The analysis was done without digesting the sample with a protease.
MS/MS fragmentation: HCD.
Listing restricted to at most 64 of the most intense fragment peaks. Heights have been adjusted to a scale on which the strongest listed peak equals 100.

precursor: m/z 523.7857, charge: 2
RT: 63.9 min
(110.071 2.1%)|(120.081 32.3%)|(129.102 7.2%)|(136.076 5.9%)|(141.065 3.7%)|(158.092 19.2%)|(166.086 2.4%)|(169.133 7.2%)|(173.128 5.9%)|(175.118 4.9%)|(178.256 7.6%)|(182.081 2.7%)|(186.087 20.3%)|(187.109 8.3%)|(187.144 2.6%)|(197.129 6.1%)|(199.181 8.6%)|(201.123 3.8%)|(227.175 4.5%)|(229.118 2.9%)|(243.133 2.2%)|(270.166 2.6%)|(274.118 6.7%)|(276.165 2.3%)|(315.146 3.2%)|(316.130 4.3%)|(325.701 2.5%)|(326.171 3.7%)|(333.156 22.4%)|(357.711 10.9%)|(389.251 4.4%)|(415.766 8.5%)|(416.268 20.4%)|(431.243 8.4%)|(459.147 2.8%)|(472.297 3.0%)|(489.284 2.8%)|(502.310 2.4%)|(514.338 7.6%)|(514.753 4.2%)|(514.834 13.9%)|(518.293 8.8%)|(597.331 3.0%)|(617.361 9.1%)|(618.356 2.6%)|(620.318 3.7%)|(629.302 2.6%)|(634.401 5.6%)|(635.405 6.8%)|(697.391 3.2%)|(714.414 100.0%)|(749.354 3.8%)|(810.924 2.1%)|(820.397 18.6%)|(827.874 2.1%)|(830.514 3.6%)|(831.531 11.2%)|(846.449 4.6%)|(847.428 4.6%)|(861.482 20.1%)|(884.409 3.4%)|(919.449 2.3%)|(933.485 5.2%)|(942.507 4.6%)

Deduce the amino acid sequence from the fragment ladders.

With m/z 523.7857 and charge 2+, the precursor has a neutral mass of 1045.557 Da.

From the C-terminus, the y series, with water plus one proton (19.018) as its origin:
y1 175.118: +156.100 = R
y2 276.165: +101.047 = T
y3 389.251: +113.086 = L/I
y4 518.293: +129.042 = E
y5 617.361: +99.068 = V
y6 714.414: +97.053 = P
y7 861.482: +147.068 = F
From: last y ion; to: whole peptide (MH+); difference: 185.08 = a gap that fits A + N, or G + Q (order open)

b series (read from the N-terminus; start 1.007, a proton):
b2 186.087: +185.080 = a gap that fits A + N, or G + Q (order open)
b3 333.156: +147.069 = F

Putting the steps together: [185.080]FPVELTR. This is not a full sequence. I and L are not distinguished.

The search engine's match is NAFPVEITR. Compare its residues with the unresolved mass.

NA weighs 185.080, for the gap of 185.080.
The peptide's calculated mass is 1045.556 Da.

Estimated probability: 0.99
Ion assignments: y_6 at 714.414; immonium F at 120.081; b_3 at 333.156; b_2 at 186.087; y_7 at 861.482; a_2 at 158.092; y_6++ at 357.711; y_5 at 617.361; y_4 at 518.293; y_7++ at 431.243; internal-PV-CO at 169.133; internal-PV at 197.129; y_1 at 175.118; y_3 at 389.251; b_3-NH3 at 316.130; internal-VE-CO at 201.123; internal-PVE at 326.171; y_6-NH3 at 697.391; b_3-H2O at 315.146; internal-VE at 229.118; y_2 at 276.165; internal-EI at 243.133